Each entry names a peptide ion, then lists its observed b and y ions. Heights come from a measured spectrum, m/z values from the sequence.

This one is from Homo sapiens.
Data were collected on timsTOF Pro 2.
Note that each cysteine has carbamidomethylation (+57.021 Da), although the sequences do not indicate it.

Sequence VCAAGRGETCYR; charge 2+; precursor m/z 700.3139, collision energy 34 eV
(459.202,38) "b5"
(615.303,100) "b6"
(728.303,52) "y5"
(785.325,38) "y6"
(801.367,77) "b8"
(902.415,16) "b9"
(1062.446,69) "b10"
(1225.509,59) "b11"

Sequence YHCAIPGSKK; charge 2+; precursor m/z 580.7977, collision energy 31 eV
(301.130,10) "b2"
(362.240,12) "y3"
(419.261,100) "y4"
(516.314,85) "y5"
(532.197,48) "b4"
(629.398,20) "y6"
(645.281,37) "b5"
(700.435,28) "y7"
(860.466,10) "y8"

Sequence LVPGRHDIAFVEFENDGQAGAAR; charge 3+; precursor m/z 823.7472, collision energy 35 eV
(388.214,42) "b7^2"
(430.204,64) "y9^2"
(445.252,14) "y5"
(480.275,35) "b9^2"
(553.809,15) "b10^2"
(568.260,80) "y11^2"
(573.310,73) "y6"
(603.343,67) "b11^2"
(630.332,38) "y7"
(632.781,14) "y12^2"
(667.864,100) "b12^2"
(745.359,24) "y8"
(755.850,81) "y14^2"
(805.920,48) "b14^2"
(859.402,13) "y9"
(862.941,23) "b15^2"
(888.505,47) "b8"
(920.455,47) "b16^2"
(948.966,67) "b17^2"
(988.444,45) "y10"
(1106.611,70) "b10"
(1112.543,30) "b21^2"
(1129.041,12) "y21^2"
(1135.513,27) "y11"
(1264.555,53) "y12"

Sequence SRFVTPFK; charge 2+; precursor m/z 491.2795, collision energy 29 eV
(244.140,45) "b2"
(294.181,36) "y2"
(391.234,37) "y3"
(490.277,93) "b4"
(492.282,52) "y4"
(591.325,100) "b5"
(591.350,41) "y5"
(688.378,36) "b6"
(835.446,57) "b7"

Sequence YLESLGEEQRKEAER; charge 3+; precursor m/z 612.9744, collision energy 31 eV
(277.155,6) "b2"
(375.199,14) "y3"
(406.197,37) "b3"
(458.752,56) "y7^2"
(523.273,27) "y8^2"
(587.794,19) "y9^2"
(616.305,37) "y10^2"
(667.341,19) "b11^2"
(672.847,32) "y11^2"
(716.363,67) "y12^2"
(780.884,100) "y13^2"
(837.426,64) "y14^2"

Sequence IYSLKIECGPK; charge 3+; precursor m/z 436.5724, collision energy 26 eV
(461.218,100) "y4"
(472.765,21) "y8^2"
(516.281,29) "y9^2"
(590.260,69) "y5"
(597.813,51) "y10^2"
(703.344,48) "y6"
(831.439,61) "y7"
(944.523,61) "y8"

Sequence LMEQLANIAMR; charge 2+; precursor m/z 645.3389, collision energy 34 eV
(245.132,33) "b2"
(374.174,54) "b3"
(377.197,77) "y3"
(490.281,69) "y4"
(604.324,70) "y5"
(615.317,29) "b5"
(675.361,100) "y6"
(788.445,60) "y7"
(916.503,39) "y8"
(1045.546,29) "y9"
(1176.586,69) "y10"

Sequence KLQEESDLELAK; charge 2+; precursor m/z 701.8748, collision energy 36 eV
(370.245,32) "b3"
(830.389,38) "b7"
(904.462,88) "y8"
(1033.505,100) "y9"
(1072.516,56) "b9"
(1161.563,35) "y10"
(1185.600,17) "b10"
(1274.647,15) "y11"

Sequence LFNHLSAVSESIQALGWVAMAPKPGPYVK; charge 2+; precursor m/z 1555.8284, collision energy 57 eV
(625.346,18) "b5"
(660.372,64) "y6"
(882.483,100) "b8"
(885.519,88) "y8"
(956.556,62) "y9"
(1500.803,27) "y14"

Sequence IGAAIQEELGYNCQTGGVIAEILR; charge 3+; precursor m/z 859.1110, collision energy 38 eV
(242.150,61) "b3"
(288.203,22) "y2"
(313.187,60) "b4"
(401.287,72) "y3"
(407.263,51) "y7^2"
(426.271,79) "b5"
(530.330,38) "y4"
(554.330,10) "b6"
(578.838,65) "y11^2"
(601.367,20) "y5"
(658.853,24) "y12^2"
(683.372,12) "b7"
(714.451,67) "y6"
(715.875,100) "y13^2"
(812.415,10) "b8"
(813.519,47) "y7"
(870.541,73) "y8"
(925.499,35) "b9"
(927.562,62) "y9"
(982.520,20) "b10"
(1028.610,50) "y10"
(1075.531,21) "y19^2"
(1145.584,21) "b11"
(1156.668,47) "y11"
(1259.627,23) "b12"
(1316.699,10) "y12"
(1430.742,40) "y13"
(1547.716,47) "b14"

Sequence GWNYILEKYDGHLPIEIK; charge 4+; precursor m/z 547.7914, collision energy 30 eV
(389.239,47) "y3"
(502.324,57) "y4"
(521.214,51) "b4"
(599.376,21) "y5"
(712.460,21) "y6"
(721.388,26) "y12^2"
(849.519,32) "y7"
(906.541,100) "y8"
(1021.568,30) "y9"

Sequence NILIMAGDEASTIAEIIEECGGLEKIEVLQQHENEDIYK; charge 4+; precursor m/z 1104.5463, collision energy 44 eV
(228.134,40) "b2"
(341.218,94) "b3"
(423.260,92) "y3"
(454.302,17) "b4"
(656.380,34) "b6"
(781.373,100) "y6"
(943.486,69) "y15^2"
(1387.171,15) "y23^2"

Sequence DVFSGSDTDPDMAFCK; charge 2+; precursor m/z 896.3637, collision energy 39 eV
(215.103,40) "b2"
(307.143,55) "y2"
(362.171,86) "b3"
(449.203,100) "b4"
(454.212,44) "y3"
(506.225,21) "b5"
(525.249,40) "y4"
(593.257,23) "b6"
(656.289,27) "y5"
(708.284,31) "b7"
(771.316,32) "y6"
(809.331,41) "b8"
(868.369,73) "y7"
(924.358,19) "b9"
(983.396,62) "y8"
(1084.444,19) "y9"
(1199.471,27) "y10"
(1267.478,9) "b12"
(1286.503,21) "y11"
(1338.515,17) "b13"
(1343.524,49) "y12"
(1430.556,90) "y13"
(1577.625,30) "y14"